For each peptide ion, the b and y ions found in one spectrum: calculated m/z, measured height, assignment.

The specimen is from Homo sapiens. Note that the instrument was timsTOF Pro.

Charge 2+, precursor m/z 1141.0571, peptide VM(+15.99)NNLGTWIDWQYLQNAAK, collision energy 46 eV
218.150 100 [y2]
247.111 60 [b2]
361.154 71 [b3]
403.230 75 [y4]
475.197 68 [b4]
531.289 75 [y5]
588.281 65 [b5]
644.373 64 [y6]
746.350 57 [b7]
932.429 68 [b8]
935.495 29 [y8]
1045.514 55 [b9]
1236.601 51 [y10]
1474.678 34 [b12]

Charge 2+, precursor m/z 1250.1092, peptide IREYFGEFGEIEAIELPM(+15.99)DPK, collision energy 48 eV
244.166 100 [y2]
359.193 60 [y3]
506.228 66 [y4]
603.281 84 [y5]
716.365 57 [y6]
845.407 71 [y7]

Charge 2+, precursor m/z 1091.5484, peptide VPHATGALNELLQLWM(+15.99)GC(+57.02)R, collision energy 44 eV
392.171 100 [y3]
405.224 82 [b4]
506.272 15 [b5]
634.331 67 [b7]
725.286 32 [y5]
747.415 37 [b8]
966.428 47 [y7]
1079.512 60 [y8]
1344.727 36 [b13]

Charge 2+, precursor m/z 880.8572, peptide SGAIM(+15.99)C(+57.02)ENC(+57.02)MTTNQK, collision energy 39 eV
216.098 74 [b3]
275.171 49 [y2]
329.182 89 [b4]
389.214 97 [y3]
476.217 28 [b5]
490.262 54 [y4]
591.310 100 [y5]
636.248 51 [b6]
722.350 54 [y6]
765.291 40 [b7]
879.333 57 [b8]
882.381 98 [y7]
996.424 48 [y8]
1039.364 22 [b9]
1125.466 24 [y9]
1170.405 33 [b10]
1285.497 12 [y10]
1432.532 58 [y11]
1614.602 44 [b14]

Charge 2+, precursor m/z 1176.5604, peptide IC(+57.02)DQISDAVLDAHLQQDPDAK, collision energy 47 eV
430.230 100 [y4]
517.208 37 [b4]
545.257 99 [y5]
630.292 24 [b5]
673.315 18 [y6]
717.324 29 [b6]
801.374 17 [y7]
832.351 35 [b7]
903.388 38 [b8]
914.458 40 [y8]
1002.456 26 [b9]
1051.517 13 [y9]
1122.554 40 [y10]
1237.581 44 [y11]
1350.665 13 [y12]

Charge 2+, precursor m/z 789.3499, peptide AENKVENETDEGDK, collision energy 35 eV
443.225 100 [b4]
448.204 72 [y4]
542.293 16 [b5]
664.278 16 [y6]
671.336 74 [b6]
785.379 58 [b7]
907.364 32 [y8]
1036.406 57 [y9]
1130.496 65 [b10]
1135.475 30 [y10]
1263.570 52 [y11]

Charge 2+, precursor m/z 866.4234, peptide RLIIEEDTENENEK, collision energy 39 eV
496.361 70 [b4]
519.241 100 [y4]
633.284 33 [y5]
754.446 53 [b6]
863.374 41 [y7]
869.473 43 [b7]
970.520 25 [b8]
1099.563 12 [b9]
1213.606 28 [b10]
1342.649 48 [b11]

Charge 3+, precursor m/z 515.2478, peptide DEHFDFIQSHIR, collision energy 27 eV
213.135 29 [y3++]
256.651 17 [y4++]
288.203 15 [y2]
382.136 23 [b3]
425.262 34 [y3]
450.756 17 [y7++]
508.270 8 [y8++]
512.294 55 [y4]
529.204 20 [b4]
581.804 21 [y9++]
640.353 100 [y5]
644.231 94 [b5]
650.333 22 [y10++]
753.437 8 [y6]
791.299 70 [b6]
900.505 7 [y7]
904.384 16 [b7]
1015.532 15 [y8]
1119.474 7 [b9]